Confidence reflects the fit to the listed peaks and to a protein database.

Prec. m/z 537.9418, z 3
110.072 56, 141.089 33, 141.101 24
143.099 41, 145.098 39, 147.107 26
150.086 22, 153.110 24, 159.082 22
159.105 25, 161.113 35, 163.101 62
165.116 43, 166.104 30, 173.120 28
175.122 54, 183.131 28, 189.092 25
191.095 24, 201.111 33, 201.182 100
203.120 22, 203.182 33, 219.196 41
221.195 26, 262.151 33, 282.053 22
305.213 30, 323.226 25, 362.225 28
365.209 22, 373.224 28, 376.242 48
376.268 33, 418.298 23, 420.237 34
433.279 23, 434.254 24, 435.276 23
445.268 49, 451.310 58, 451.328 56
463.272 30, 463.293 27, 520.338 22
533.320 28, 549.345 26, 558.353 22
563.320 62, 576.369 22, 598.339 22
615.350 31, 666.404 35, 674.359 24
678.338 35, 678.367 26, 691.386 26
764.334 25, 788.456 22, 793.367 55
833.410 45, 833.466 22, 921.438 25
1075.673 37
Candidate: (itraq8)-ASIDQDDSTLSR
Probability: 99%
Mods: an iTRAQ 8-plex tag on the N-terminus; Molecular formula: C58[13C]7H110N19[15N]O27; Calculated monoisotopic mass: 1610.8054 Da; Mass error: -1.2 ppm; Explained intensity: 19%; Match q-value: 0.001; Measured neutral mass: 1610.804 Da; Order not shown by the fragments: A1-I3, S8-L10
Explained peaks: 563.320 is y5, 793.367 is y7, 175.122 is y1, 445.268 is b2-H2O, 678.338 is y6, 262.151 is y2, 305.213 is tag ion, 691.386 is b4, 921.438 is y8, 558.353 is b3-H2O, 576.369 is b3

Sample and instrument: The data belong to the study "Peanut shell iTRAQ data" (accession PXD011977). The sample was taken from Arachis hypogaea. Protein digestion was performed with trypsin. The peptides were measured on TripleTOF 5600.